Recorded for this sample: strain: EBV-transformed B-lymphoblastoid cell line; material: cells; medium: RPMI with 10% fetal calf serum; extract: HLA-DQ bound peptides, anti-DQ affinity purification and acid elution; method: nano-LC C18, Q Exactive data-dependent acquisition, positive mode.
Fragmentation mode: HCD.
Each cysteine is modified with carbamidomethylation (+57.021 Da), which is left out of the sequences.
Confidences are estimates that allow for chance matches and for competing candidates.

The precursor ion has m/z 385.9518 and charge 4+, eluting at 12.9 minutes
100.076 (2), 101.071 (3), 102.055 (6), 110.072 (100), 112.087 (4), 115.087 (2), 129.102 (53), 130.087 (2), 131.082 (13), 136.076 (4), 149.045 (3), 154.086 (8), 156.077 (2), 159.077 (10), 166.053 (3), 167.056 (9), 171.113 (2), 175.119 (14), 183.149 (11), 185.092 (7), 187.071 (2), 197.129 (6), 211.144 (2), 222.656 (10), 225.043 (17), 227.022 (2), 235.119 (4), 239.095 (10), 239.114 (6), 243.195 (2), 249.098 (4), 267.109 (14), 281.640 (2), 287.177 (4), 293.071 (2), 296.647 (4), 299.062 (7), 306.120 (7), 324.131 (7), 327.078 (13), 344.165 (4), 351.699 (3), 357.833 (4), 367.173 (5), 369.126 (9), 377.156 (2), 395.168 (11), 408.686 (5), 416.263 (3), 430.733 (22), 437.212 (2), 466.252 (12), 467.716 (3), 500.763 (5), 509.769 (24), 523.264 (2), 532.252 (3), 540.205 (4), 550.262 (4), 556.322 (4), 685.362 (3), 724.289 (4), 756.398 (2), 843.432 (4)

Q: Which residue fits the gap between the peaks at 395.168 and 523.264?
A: gap=128.096; residue=lysine (K); residue mass=128.095

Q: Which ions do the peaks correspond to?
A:
y1+	175.119
y3++	222.656
y4++	287.177
y5++	351.699
y7++	430.733
y8++	466.252
y9++	509.769
b2+	267.109
b3+	324.131
b4+	395.168
b5+	523.264
y4-NH3+	556.322
y5-NH3+	685.362
y6-NH3+	756.398
y7-NH3+	843.432
y9-H2O++	500.763
b2-H2O+	249.098
b3-H2O+	306.120
b4-H2O+	377.156
b6-H2O++	296.647
a2+	239.114
a4+	367.173
int. SA-CO	131.082
int. SA	159.077
int. EG	187.071
E immonium	102.055
H immonium	110.072
R-NH3 immonium	112.087

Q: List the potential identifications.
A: HEGAKSASAEELRR 99%

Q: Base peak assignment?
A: It is H immonium at m/z 110.072: the immonium ion of histidine.

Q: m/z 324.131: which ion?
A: mz=324.131; ion=b3+; description=the first 3 residues (HEG), charge 1+